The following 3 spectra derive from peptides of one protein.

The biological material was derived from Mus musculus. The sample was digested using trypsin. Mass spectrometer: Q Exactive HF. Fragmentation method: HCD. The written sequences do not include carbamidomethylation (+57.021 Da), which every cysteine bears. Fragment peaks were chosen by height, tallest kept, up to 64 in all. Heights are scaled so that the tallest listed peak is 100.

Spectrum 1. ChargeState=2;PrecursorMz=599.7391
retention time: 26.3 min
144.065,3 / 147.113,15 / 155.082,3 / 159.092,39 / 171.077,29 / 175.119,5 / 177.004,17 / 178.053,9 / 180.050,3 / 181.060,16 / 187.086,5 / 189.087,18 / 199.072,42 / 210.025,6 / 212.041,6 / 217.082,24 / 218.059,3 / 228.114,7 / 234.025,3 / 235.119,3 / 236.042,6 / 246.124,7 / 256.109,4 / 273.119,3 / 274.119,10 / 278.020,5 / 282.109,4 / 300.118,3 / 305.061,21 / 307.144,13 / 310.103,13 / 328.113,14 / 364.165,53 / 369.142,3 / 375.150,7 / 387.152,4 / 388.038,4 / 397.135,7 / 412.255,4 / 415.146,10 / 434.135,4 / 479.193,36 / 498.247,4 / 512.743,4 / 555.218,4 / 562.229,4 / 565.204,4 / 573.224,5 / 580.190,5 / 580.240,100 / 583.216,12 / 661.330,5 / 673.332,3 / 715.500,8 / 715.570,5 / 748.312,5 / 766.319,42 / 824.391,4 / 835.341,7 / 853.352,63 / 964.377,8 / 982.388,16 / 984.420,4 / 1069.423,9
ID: ESESWTDGCK (prob. 0.99)
Marked peaks:
* 580.24 = y5
* 853.35 = y7
* 364.17 = y3
* 766.32 = y6
* 199.07 = b2-18
* 159.09 = immonium W
* 479.19 = y4
* 217.08 = b2
* 189.09 = a2
* 982.39 = y8
* 147.11 = y1
* 328.11 = b3-18
* 307.14 = y2
* 415.15 = b4-18
* 274.12 = internal SW
* 1069.42 = y9
* 964.38 = y8-18
* 246.12 = internal SW-28
* 835.34 = y7-18
* 375.15 = y6-17(2+)
* 748.31 = y6-18
* 562.23 = y5-18
* 434.14 = internal TDGC
* 282.11 = y5-17(2+)
* 256.11 = internal SW-18
* 218.06 = internal GC

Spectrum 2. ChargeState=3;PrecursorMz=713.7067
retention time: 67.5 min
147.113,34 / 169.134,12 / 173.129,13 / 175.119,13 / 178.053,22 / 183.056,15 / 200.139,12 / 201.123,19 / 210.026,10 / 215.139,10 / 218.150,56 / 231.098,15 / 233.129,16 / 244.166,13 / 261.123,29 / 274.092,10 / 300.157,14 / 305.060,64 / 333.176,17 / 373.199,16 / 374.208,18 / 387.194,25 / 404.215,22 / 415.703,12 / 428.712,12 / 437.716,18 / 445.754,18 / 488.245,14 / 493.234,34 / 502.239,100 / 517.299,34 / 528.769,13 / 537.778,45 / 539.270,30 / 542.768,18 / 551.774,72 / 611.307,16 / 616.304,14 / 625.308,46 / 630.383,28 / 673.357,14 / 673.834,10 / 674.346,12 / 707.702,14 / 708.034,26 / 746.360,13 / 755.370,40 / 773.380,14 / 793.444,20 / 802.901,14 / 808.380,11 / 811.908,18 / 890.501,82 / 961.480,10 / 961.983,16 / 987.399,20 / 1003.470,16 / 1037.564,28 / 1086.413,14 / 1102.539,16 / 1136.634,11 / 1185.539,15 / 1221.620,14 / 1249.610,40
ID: SGTHRPHTEVFPYILADAK (prob. 0.99)
Marked peaks:
* 502.24 = b9(2+)
* 890.50 = y8
* 551.77 = b10(2+)
* 218.15 = y2
* 625.31 = b11(2+)
* 1249.61 = b11
* 755.37 = b13(2+)
* 147.11 = y1
* 493.23 = b9-18(2+)
* 517.30 = y5
* 539.27 = b5
* 261.12 = internal PY
* 630.38 = y6
* 1037.56 = y9
* 708.03 = precursor-17(3+)
* 387.19 = b7(2+)
* 404.22 = y4
* 793.44 = y7
* 201.12 = y2-17
* 445.75 = y8(2+)
* 811.91 = b14(2+)
* 437.72 = b8(2+)
* 542.77 = b10-18(2+)
* 374.21 = internal PYI
* 333.18 = y3
* 233.13 = internal PY-28
* 961.98 = b17(2+)+i
* 1102.54 = b10
* 1003.47 = b9
* 231.10 = internal TE
* 802.90 = b14-18(2+)
* 773.38 = b7
* 707.70 = precursor-18(3+)
* 616.30 = b11-18(2+)
* 1221.62 = a11
* 673.36 = internal PYILAD
* 300.16 = internal LAD
* 746.36 = b13-18(2+)
* 200.14 = y2-18
* 428.71 = b8-18(2+)
* 1136.63 = y10
* 673.83 = b12(2+)
* 961.48 = b17(2+)

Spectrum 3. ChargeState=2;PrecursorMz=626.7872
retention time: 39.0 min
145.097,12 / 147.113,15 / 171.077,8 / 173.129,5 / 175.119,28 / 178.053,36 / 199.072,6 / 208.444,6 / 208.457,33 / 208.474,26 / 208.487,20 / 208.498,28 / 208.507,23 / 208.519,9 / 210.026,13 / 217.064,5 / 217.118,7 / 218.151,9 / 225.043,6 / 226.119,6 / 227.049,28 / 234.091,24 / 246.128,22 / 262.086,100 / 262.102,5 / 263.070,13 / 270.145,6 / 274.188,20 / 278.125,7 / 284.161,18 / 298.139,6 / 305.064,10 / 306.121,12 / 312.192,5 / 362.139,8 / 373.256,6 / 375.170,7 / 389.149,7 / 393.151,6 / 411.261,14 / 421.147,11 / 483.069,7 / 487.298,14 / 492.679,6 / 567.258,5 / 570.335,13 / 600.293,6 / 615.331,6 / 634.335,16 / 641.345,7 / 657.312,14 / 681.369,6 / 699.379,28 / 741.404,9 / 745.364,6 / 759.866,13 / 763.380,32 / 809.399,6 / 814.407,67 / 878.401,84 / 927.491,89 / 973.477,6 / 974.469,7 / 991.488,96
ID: TCLDEM(ox)NVVR (prob. 0.99)
Marked peaks:
* 262.09 = b2
* 991.49 = y8
* 927.49 = y8-64
* 878.40 = y7
* 814.41 = y7-64
* 763.38 = y6
* 699.38 = y6-64
* 175.12 = y1
* 234.09 = a2
* 274.19 = y2
* 634.34 = y5
* 487.30 = y4
* 570.34 = y5-64
* 974.47 = y8-17
* 375.17 = b3
* 389.15 = internal CLD
* 373.26 = y3
* 973.48 = y8-18
* 745.36 = y6-18
* 567.26 = y9-18(2+)

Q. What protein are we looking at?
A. Protein kinase C-binding protein NELL2 (Nell2, Q61220).

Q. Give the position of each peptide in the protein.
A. SGTHRPHTEVFPYILADAK (134-152), ESESWTDGCK (286-295), TCLDEMNVVR (775-784).

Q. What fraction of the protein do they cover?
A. They cover 39 of 819 residues (5%).